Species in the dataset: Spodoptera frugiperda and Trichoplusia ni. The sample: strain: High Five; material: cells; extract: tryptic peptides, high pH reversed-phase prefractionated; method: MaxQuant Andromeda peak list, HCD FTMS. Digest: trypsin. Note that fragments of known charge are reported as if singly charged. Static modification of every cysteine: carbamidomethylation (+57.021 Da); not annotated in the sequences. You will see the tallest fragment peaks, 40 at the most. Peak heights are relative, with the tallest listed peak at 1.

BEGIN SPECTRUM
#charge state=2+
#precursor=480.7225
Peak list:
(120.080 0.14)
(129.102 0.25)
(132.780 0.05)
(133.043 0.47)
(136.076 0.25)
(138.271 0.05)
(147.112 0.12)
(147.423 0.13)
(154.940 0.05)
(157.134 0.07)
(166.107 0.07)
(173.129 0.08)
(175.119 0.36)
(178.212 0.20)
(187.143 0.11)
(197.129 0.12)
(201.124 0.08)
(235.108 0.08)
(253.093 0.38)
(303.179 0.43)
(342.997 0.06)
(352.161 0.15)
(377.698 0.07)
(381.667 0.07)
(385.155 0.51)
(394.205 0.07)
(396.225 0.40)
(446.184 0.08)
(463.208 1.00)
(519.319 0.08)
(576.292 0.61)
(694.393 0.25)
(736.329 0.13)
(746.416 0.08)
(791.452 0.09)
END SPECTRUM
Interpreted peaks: y1 +R 175.119, y3 +GA 303.179, y4 +C 463.208, y5 +L 576.292, y6 +C 736.329, b3 +[Gln->pyro-Glu]-QLC 385.155, y4-17 446.184, a2 197.129, immonium C(cam) 133.043
Rank 1: [Gln->pyro-Glu]-QLCLCGAR
How sure: 99%
Other contenders: nothing close
PTMs: cyclisation to pyroglutamate on the N-terminus
Molecular formula: C38H65N13O12S2
Calculated mass: 959.4317 Da
Precursor error: -1.3 ppm
Backbone bonds with an ion: 5 of 7
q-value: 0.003
Source protein: Uncharacterized protein LOC113493393 (LOC113493393, A0A7E5VFT7)
Protein positions: 331-338
Organism: Trichoplusia ni
Observed mass: 959.430 Da